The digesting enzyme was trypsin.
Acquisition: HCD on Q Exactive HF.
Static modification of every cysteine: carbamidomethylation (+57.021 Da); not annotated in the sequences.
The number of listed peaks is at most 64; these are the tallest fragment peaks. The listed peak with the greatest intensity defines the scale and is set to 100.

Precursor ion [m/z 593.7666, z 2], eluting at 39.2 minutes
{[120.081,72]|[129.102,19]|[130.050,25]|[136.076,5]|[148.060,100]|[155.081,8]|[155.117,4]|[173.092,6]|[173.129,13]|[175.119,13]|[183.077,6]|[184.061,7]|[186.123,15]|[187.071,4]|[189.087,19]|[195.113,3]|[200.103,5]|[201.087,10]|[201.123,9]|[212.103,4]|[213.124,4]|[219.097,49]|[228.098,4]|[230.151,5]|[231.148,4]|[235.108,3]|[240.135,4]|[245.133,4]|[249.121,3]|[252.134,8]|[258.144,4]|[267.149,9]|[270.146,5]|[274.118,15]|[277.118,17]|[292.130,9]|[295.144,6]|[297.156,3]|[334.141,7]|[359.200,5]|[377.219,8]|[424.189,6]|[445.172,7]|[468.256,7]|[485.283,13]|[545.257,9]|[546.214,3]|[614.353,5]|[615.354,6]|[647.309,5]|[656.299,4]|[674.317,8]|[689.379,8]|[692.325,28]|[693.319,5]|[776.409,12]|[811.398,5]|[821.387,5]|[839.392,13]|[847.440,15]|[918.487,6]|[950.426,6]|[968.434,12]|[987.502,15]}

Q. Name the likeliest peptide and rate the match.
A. KTEGEFFEAE (prob. 0.99)

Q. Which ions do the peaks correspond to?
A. 120.081 (F immonium) | 130.050 (y1-H2O) | 148.060 (y1) | 187.071 (internal EG) | 201.087 (y2-H2O) | 213.124 (b2-NH3) | 219.097 (y2) | 230.151 (b2) | 249.121 (internal EF-CO) | 267.149 (internal FF-CO) | 277.118 (internal EF) | 295.144 (internal FF) | 334.141 (internal GEF) | 424.189 (internal EFF) | 545.257 (b5) | 674.317 (b6-H2O) | 692.325 (b6) | 811.398 (a7) | 821.387 (b7-H2O) | 839.392 (b7) | 950.426 (b8-H2O) | 968.434 (b8)

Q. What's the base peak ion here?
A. m/z 148.060 is y1: the last residue (E), charge 1+.

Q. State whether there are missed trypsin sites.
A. 1 missed: after K1.

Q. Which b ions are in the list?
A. b2, b5, b6, b7 and b8.

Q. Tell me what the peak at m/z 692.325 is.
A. m/z: 692.325 | Ion: b6 | Description: the first 6 residues (KTEGEF), charge 1+